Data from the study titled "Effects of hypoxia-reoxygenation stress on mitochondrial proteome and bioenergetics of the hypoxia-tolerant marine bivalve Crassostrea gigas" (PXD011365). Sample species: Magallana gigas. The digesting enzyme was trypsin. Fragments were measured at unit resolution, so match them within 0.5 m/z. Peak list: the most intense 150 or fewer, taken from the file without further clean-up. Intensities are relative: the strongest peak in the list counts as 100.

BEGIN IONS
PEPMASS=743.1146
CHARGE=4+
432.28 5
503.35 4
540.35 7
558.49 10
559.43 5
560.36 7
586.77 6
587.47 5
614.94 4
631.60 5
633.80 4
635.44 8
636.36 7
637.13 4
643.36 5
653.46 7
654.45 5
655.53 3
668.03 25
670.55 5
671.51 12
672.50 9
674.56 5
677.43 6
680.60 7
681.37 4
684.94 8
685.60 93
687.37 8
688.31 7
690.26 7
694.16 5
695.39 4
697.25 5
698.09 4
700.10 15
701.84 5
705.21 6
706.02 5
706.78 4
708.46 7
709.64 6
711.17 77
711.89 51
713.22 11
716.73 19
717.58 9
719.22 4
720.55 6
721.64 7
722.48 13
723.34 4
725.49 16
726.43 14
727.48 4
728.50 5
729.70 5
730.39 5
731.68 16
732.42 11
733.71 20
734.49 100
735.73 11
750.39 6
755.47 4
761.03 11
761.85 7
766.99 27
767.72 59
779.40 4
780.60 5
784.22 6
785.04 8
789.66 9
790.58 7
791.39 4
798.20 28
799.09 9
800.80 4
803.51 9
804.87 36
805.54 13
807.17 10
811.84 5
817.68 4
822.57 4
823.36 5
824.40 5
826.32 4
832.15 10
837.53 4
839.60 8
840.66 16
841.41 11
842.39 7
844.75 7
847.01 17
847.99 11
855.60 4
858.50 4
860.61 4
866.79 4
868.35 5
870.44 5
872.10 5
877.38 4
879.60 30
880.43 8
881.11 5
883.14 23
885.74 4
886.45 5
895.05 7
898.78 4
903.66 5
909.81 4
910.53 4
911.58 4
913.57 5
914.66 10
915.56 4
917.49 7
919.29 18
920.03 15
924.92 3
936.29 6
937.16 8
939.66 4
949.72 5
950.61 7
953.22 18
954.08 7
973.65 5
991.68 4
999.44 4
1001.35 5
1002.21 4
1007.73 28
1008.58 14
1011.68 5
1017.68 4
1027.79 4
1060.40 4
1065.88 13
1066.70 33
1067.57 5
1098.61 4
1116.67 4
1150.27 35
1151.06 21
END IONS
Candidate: ITTEIIPAPEFYYAEDYHQQYLHK
Confidence: confident
Modifications: none
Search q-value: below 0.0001
Precursor neutral mass: 2968.429 Da
Order not shown by the fragments: I1-I5, P7-A8, P9-F11, Y13-A14, E15-Q20, Y21-K24
Peak labels: 711.17 y(16)^3; 804.87 y(19)^3; 1150.27 y(18)^2; 879.60 y(13)^2; 798.20 y(12)^2; 805.54 b(14)^2; 1065.88 y(16)^2; 671.51 b(6); 839.60 b(8); 560.36 y(4)